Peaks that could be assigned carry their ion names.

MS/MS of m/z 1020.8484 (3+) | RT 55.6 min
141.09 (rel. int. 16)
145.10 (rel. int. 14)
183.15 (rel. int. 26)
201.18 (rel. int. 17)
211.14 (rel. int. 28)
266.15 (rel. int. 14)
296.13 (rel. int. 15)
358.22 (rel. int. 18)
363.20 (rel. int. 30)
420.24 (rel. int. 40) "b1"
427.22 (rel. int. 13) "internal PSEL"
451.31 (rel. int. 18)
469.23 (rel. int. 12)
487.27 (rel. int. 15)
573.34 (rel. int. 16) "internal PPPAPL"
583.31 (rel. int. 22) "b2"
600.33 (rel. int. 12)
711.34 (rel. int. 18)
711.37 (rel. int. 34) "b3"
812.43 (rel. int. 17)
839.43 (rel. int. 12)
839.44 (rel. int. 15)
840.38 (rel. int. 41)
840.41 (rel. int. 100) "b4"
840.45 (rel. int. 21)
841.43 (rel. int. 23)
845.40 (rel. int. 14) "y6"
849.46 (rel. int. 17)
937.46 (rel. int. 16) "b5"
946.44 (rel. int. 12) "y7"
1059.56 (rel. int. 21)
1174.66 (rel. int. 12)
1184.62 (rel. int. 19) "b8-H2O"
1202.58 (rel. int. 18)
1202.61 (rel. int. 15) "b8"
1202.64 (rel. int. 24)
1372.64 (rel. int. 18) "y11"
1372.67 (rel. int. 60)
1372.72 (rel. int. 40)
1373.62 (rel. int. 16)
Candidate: [+304.2054]-DYQEPPPAPLFEPSELTSWSFYR
P(correct): 0.90
Other contenders: none close
Molecular formula: C137[13C]7H202N31[15N]O42; Calculated monoisotopic mass: 3059.4860 Da; Explained intensity: 35%; Bonds covered: 9 of 22; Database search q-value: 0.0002; Stretches of unproven order: P6-A8, P9-E12, P13-L16, S18-R23

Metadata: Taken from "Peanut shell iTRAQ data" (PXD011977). Sampled organism(s): Arachis hypogaea. Sample details: run type: fraction series; material: shell; extract: high-pH reversed-phase peptide fraction; itraq channels: mixed treatment conditions. The digesting enzyme was trypsin. For these measurements the instrument was TripleTOF 5600.